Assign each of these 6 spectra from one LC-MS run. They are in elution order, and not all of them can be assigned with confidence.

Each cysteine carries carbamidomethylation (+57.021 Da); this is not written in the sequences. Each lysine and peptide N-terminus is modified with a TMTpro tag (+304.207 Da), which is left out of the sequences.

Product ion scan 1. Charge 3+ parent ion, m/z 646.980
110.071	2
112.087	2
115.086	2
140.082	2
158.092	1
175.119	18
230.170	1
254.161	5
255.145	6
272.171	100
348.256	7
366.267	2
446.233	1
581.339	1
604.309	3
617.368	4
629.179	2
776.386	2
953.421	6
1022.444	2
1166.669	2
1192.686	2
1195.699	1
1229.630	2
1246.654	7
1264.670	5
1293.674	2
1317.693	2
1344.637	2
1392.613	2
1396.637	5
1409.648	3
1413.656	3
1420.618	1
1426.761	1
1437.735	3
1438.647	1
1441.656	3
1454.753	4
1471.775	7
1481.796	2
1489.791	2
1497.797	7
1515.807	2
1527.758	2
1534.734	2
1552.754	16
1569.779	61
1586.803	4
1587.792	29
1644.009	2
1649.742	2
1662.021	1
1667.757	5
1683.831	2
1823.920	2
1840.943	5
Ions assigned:
* 175.119 = y_1
* 272.171 = y_2
* 1344.637 = b_8
* 1667.757 = b_11
* 158.092 = y_1-NH3
* 254.161 = y_2-H2O
* 255.145 = y_2-NH3
* 617.368 = b_3-H3PO4
* 1246.654 = b_8-H3PO4
* 1317.693 = b_9-H3PO4
* 1454.753 = b_10-H3PO4
* 1534.734 = b_10-H2O
* 1569.779 = b_11-H3PO4
* 1649.742 = b_11-H2O
* 110.071 = Imm-H
* 112.087 = Imm-R-NH3
Possible peptides:
1) SRS[Phospho]PNRFDAHDPR: leaning, 75%
2) S[Phospho]RSPNRFDAHDPR: doubtful, 25%

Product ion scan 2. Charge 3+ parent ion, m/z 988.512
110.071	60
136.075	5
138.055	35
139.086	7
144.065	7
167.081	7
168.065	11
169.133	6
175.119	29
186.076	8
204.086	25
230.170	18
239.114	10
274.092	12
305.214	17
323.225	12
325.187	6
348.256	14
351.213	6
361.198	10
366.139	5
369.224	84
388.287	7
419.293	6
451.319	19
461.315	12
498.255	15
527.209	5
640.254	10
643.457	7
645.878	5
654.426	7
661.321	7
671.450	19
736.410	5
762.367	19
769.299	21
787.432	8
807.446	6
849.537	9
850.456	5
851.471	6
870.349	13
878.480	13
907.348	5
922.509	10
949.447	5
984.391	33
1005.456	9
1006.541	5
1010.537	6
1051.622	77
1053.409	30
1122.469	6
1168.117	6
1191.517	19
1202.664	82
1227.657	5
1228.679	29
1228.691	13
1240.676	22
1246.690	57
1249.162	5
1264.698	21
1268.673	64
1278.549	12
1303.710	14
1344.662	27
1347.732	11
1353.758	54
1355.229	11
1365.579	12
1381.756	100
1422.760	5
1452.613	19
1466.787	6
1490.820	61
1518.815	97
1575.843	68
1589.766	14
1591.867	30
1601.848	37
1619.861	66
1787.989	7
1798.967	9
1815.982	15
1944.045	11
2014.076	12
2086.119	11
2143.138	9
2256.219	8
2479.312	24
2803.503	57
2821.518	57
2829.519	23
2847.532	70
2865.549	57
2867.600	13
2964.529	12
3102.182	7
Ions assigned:
* 175.119 = y_1
* 369.224 = y_3
* 949.447 = y_9
* 1344.662 = y_13
* 461.315 = b_1
* 671.450 = b_3
* 1051.622 = b_7
* 1268.673 = b_9
* 1381.756 = b_10
* 1518.815 = b_11
* 1619.861 = b_12
* 1815.982 = b_14
* 1944.045 = b_15
* 2086.119 = b_17
* 2143.138 = b_18
* 2256.219 = b_19
* 351.213 = y_3-H2O
* 851.471 = y_9-H3PO4
* 922.509 = y_10-H3PO4
* 1246.690 = y_13-H3PO4
* 1347.732 = y_14-H3PO4
* 1005.456 = y_19-H2O^2
* 654.426 = b_3-NH3
* 1601.848 = b_12-H2O
* 850.456 = b_13-NH3^2
* 1798.967 = b_14-NH3
* 1249.162 = b_22-H3PO4^2
* 643.457 = a_3
* 1240.676 = a_9
* 1353.758 = a_10
* 1490.820 = a_11
* 1591.867 = a_12
* 1787.989 = a_14
* 325.187 = int. PVQ
* 110.071 = Imm-H
* 305.214 = tag ion
Possible peptides:
1) RPIPPADGCLHTPVQAAGLATS[Phospho]PPR: fairly confident, 95%
Molecular formula: C120[13C]7H209N36[15N]2O39PS

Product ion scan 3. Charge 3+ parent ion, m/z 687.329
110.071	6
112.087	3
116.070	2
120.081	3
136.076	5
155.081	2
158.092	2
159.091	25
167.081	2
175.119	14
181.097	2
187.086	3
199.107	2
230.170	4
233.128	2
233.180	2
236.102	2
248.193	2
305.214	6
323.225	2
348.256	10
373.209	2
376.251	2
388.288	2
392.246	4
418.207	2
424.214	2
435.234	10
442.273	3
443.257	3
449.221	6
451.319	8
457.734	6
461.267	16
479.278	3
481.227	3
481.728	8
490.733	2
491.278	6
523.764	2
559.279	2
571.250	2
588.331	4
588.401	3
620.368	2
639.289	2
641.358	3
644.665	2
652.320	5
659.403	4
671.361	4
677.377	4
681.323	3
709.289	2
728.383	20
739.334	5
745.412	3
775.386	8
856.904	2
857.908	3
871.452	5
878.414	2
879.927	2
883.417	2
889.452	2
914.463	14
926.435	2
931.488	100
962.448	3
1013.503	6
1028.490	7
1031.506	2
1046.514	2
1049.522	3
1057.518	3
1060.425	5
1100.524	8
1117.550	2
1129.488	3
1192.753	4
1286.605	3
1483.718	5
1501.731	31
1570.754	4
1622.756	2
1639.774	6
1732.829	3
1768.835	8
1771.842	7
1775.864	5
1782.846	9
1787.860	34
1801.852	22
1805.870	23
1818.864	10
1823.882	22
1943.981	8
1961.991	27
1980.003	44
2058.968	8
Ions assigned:
* 175.119 = y_1
* 435.234 = y_3
* 745.412 = y_6
* 373.209 = y_6^2
* 931.488 = y_7
* 1046.514 = y_8
* 523.764 = y_8^2
* 1117.550 = y_9
* 559.279 = y_9^2
* 652.320 = y_10^2
* 1501.731 = y_12
* 392.246 = b_1
* 1129.488 = b_7
* 158.092 = y_1-NH3
* 418.207 = y_3-NH3
* 671.361 = y_5-NH3
* 728.383 = y_6-NH3
* 914.463 = y_7-NH3
* 457.734 = y_7-NH3^2
* 1100.524 = y_9-NH3
* 1286.605 = y_10-NH3
* 1483.718 = y_12-H2O
* 1570.754 = y_13-H3PO4
* 461.267 = b_2-H3PO4
* 739.334 = b_4-H2O
* 1031.506 = b_7-H3PO4
* 681.323 = p-H2O^3
* 155.081 = int. GP
* 181.097 = int. PT-H2O
* 199.107 = int. PT
* 571.250 = int. PTWAD
* 112.087 = Imm-R-NH3
* 136.076 = Imm-Y
* 159.091 = Imm-W
* 305.214 = tag ion
Possible peptides:
1) SS[Phospho]PTWADWGPRPYR: fairly confident, 95%
2) SSPT[Phospho]WADWGPRPYR: doubtful, 5%
Molecular formula: C85[13C]7H132N23[15N]2O27P

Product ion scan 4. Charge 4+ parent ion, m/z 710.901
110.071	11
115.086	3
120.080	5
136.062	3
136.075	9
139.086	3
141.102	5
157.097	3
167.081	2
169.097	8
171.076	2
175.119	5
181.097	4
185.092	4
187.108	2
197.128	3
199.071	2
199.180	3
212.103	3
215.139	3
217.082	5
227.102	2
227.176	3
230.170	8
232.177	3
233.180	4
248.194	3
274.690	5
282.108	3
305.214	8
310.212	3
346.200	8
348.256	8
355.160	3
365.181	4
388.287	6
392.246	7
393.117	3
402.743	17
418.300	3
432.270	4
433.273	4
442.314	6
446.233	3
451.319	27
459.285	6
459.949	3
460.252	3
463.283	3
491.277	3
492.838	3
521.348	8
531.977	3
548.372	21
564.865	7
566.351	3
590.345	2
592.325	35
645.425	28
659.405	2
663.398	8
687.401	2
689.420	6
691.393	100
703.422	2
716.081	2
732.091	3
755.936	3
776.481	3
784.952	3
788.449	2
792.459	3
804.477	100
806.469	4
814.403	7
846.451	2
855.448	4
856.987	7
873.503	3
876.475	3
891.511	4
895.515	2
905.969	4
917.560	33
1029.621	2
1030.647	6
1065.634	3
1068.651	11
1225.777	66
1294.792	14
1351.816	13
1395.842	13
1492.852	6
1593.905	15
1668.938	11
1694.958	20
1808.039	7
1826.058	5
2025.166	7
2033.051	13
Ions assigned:
* 451.319 = y_1
* 442.314 = y_2^2
* 492.838 = y_3^2
* 521.348 = y_4^2
* 564.865 = y_5^2
* 1225.777 = y_6
* 855.448 = y_10^2
* 905.969 = y_11^2
* 463.283 = b_2
* 592.325 = b_3
* 691.393 = b_4
* 804.477 = b_5
* 917.560 = b_6
* 1030.647 = b_7
* 1294.792 = y_7-H3PO4
* 1395.842 = y_8-H3PO4
* 755.936 = y_9-H3PO4^2
* 806.469 = y_10-H3PO4^2
* 846.451 = y_10-H2O^2
* 856.987 = y_11-H3PO4^2
* 1826.058 = y_12-H3PO4
* 663.398 = a_4
* 776.481 = a_5
* 157.097 = int. PS-CO
* 167.081 = int. PS-H2O
* 185.092 = int. PS
* 197.128 = int. IT-H2O
* 199.071 = int. TD-H2O
* 199.180 = int. II-CO
* 215.139 = int. IT
* 217.082 = int. TD
* 227.176 = int. II
* 305.214 = tag ion
Possible peptides:
1) GTEVIIITTDTS[Phospho]PSGTKK: fairly confident, 95%
Molecular formula: C103[13C]21H214N23[15N]6O42P

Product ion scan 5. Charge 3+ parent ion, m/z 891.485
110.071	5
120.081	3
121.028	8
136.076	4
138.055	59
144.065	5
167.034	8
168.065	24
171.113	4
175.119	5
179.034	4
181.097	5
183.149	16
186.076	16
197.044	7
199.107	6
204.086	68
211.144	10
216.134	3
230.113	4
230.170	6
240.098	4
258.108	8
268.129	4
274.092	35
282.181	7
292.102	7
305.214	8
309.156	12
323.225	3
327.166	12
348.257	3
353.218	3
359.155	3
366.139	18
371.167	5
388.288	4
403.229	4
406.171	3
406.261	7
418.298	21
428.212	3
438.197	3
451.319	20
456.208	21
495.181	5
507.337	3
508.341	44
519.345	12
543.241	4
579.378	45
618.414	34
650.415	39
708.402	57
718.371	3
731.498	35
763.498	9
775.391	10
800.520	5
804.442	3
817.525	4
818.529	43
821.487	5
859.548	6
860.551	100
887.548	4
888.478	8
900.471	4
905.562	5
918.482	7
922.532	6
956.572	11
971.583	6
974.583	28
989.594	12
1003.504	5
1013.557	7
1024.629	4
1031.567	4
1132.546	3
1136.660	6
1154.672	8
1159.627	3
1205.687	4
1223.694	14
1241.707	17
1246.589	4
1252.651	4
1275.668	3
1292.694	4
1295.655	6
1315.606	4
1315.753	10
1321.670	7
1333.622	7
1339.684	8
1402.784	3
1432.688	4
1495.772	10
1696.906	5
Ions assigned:
* 451.319 = y_1
* 508.341 = y_2
* 579.378 = y_3
* 650.415 = y_4
* 763.498 = y_5
* 860.551 = y_6
* 989.594 = y_7
* 1315.753 = y_10
* 1402.784 = y_11
* 406.261 = b_1
* 519.345 = b_2
* 618.414 = b_3
* 731.498 = b_4
* 818.529 = b_5
* 905.562 = b_6
* 971.583 = y_7-H2O
* 800.520 = b_5-H2O
* 887.548 = b_6-H2O
* 974.583 = b_7-H3PO4
* 1252.651 = b_9-H2O
* 1339.684 = b_10-H2O
* 282.181 = int. PLA
* 309.156 = int. PTQ-H2O
* 327.166 = int. PTQ
* 353.218 = int. PLAA
* 359.155 = int. TQE
* 456.208 = int. PTQE
* 305.214 = tag ion
Possible peptides:
1) TLVLSSS[Phospho]PTSPTQEPLAAGK: confident, 98%
Molecular formula: C102[13C]14H197N24[15N]4O40P

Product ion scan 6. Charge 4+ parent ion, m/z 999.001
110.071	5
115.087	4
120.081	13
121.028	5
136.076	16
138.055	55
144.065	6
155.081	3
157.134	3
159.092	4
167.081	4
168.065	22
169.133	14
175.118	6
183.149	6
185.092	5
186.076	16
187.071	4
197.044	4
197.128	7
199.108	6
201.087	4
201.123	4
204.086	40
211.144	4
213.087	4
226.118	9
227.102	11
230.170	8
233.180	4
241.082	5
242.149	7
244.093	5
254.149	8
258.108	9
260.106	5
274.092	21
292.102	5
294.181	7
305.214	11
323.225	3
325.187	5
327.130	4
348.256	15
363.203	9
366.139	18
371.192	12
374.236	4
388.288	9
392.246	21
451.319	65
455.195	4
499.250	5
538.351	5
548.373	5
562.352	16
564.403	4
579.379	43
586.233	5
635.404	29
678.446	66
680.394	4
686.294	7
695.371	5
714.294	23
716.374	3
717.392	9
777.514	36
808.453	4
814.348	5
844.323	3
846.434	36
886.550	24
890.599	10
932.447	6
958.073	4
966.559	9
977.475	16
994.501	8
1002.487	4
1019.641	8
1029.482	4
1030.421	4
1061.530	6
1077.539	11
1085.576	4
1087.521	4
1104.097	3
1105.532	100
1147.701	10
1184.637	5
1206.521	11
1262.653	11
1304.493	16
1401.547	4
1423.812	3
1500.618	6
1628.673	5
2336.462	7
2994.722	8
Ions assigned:
* 451.319 = y_1
* 579.379 = y_2
* 678.446 = y_3
* 777.514 = y_4
* 890.599 = y_5
* 1019.641 = y_6
* 1147.701 = y_7
* 392.246 = b_1
* 717.392 = b_4
* 846.434 = b_5
* 977.475 = b_6
* 1105.532 = b_7
* 562.352 = y_2-NH3
* 1087.521 = b_7-H2O
* 1077.539 = a_7
* 994.501 = p-H2O^4
* 242.149 = int. GAL
* 254.149 = int. PVG
* 294.181 = int. PPV
* 325.187 = int. PVGA
* 371.192 = int. LQE
* 455.195 = int. PPME
* 586.233 = int. PPMEM
* 686.294 = int. PPVS[Phospho]PQ
* 714.294 = int. PPMEMQ
* 305.214 = tag ion
Possible peptides:
1) SPPMEMQPPVS[Phospho]PQQSECNPVGALQELVVQK: leaning, 80%
2) SPPMEMQPPVSPQQS[Phospho]ECNPVGALQELVVQK: doubtful, 10%

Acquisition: This one is from Rattus norvegicus. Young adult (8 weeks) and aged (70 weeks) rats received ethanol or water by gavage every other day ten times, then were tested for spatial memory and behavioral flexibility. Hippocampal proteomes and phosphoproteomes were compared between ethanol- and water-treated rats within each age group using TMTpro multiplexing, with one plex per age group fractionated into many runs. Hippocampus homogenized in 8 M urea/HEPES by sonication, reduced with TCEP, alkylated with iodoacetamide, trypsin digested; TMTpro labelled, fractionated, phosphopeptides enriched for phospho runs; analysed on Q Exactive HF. Conditions of this sample: material: hippocampus; time: aged (70 weeks old at start); extract: phosphopeptide enrichment; tmt mix: ethanol gavage and water gavage rats; fraction: 4. Protein cleavage by trypsin. Source instrument: Q Exactive HF.